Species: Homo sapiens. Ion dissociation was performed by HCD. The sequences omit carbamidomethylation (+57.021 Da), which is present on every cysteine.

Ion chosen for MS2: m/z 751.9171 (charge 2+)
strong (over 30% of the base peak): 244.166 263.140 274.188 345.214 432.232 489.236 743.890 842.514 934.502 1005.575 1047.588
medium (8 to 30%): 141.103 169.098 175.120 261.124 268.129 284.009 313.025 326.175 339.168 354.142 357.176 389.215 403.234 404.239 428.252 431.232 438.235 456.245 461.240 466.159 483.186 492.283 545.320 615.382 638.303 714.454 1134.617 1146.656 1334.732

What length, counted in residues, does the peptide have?
The peptide is 14 residues long.

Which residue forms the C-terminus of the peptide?
K (lysine).

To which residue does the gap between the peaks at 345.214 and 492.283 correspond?
Peak-to-peak difference 147.069; matches phenylalanine (F), residue mass 147.068.

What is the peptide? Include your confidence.
1. APSTVLSQNLFTPK (confidence 99%)

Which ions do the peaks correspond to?
141.103 [a2], 169.098 [b2], 244.166 [y2], 339.168 [b4-18], 345.214 [y3], 357.176 [b4], 428.252 [a5], 438.235 [b5-18], 456.245 [b5], 492.283 [y4], 934.502 [y8], 1047.588 [y9], 1146.656 [y10], 1334.732 [y12]